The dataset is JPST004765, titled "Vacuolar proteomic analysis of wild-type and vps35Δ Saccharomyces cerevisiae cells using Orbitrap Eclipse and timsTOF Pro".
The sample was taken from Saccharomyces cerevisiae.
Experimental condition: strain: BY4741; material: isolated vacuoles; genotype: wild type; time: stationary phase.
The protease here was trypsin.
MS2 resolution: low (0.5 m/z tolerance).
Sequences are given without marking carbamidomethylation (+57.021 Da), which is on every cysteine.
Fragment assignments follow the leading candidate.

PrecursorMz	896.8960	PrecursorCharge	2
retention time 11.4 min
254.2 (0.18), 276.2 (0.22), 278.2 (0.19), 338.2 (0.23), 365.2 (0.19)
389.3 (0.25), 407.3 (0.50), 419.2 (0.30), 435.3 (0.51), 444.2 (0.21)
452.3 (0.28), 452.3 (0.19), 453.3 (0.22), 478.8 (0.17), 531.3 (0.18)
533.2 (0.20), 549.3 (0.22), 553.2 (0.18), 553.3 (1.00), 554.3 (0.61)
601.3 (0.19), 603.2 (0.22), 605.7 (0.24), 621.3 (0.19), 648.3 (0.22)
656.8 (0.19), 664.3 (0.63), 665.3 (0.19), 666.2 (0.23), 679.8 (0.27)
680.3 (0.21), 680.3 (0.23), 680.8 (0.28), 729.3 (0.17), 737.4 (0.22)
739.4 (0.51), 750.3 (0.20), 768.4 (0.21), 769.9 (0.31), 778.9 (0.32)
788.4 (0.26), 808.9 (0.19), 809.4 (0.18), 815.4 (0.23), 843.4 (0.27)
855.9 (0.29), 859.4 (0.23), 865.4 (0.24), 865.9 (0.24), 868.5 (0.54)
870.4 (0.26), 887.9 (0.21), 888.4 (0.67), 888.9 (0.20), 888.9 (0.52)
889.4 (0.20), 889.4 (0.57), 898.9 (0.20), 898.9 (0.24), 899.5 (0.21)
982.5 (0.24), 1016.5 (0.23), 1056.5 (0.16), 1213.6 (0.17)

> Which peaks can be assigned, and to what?
m/z 338.2: y2
m/z 407.3: a4
m/z 435.3: b4
m/z 452.3: y3
m/z 531.3: b5-H2O
m/z 549.3: b5
m/z 553.3: y4
m/z 664.3: b6
m/z 665.3: b6 13C
m/z 679.8: y11++
m/z 739.4: y6
m/z 815.4: y14++
m/z 868.5: y7
m/z 887.9: precursor-H2O++
m/z 982.5: y8

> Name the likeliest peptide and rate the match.
#1 YGTINDM(+15.99)NESVTNYR	confident, 99%

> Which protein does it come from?
Autophagy-related protein 22 (ATG22, P25568), residues 3 to 17.

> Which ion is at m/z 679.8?
Ion y11++ is the peak at m/z 679.8: the last 11 residues (NDMNESVTNYR), charge 2+.

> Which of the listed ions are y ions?
y2, y3, y4, y6, y7, y8, y11 and y14.

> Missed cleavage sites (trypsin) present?
None.